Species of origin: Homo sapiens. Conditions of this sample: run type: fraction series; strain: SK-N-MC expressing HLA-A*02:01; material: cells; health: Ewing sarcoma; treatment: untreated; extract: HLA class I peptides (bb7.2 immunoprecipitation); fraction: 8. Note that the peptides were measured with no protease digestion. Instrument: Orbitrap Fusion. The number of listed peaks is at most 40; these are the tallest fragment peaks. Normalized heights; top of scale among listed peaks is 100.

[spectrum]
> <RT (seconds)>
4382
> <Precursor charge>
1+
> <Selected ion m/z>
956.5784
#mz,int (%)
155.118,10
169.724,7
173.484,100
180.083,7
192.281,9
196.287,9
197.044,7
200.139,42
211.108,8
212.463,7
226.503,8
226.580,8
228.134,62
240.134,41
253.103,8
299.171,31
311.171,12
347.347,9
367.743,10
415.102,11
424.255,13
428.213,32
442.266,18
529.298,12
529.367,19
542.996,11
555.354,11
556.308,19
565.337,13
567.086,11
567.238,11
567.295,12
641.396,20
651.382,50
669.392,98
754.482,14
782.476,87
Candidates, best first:
- NLAEKLIGV 99%
Intensity explained: 58%; Protein match: Ral GTPase-activating protein subunit beta (RALGAPB, Q86X10); Location: 190-198; Protein's organism: Homo sapiens; Order taken from the database: N1-L2, G8-V9
Ions assigned:
- 200.14: a2+
- 228.13: b2+
- 299.17: b3+
- 428.21: b4+
- 442.27: int LAEK
- 529.37: y5+
- 556.31: b5+
- 641.40: a6+
- 651.38: b6-H2O+
- 669.39: b6+
- 754.48: a7+
- 782.48: b7+